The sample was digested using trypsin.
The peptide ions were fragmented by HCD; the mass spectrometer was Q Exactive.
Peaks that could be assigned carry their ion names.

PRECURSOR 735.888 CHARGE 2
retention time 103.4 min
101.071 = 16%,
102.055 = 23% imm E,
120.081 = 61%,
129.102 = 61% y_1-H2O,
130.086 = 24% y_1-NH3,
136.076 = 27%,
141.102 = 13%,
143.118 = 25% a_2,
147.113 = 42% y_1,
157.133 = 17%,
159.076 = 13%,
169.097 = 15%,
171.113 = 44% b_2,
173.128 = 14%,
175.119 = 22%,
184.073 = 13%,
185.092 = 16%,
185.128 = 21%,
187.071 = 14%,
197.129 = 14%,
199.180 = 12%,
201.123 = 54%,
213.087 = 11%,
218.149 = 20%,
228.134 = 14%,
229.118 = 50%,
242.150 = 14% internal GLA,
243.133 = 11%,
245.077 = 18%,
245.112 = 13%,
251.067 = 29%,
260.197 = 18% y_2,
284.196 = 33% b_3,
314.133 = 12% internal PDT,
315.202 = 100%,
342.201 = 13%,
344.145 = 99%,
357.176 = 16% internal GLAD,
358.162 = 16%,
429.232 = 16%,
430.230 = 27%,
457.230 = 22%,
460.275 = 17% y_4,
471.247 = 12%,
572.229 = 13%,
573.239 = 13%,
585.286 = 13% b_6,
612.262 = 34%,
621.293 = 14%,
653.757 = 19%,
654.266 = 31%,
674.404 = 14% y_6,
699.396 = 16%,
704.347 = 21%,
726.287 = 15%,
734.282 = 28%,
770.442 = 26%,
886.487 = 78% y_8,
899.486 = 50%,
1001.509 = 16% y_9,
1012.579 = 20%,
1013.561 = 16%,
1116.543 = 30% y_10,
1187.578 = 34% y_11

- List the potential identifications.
  LGLADDPDTLAELK
Est. probability: 99%

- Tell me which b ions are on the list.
  b2, b3 and b6.

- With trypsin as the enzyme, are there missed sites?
  No missed sites.

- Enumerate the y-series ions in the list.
  y1, y2, y4, y6, y8, y9, y10 and y11.

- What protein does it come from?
  Chlorophyll a-b binding protein, chloroplastic (D9Q98_003898, A0A9D4YXW0), residues 191 to 204 (shared; other genes: 1).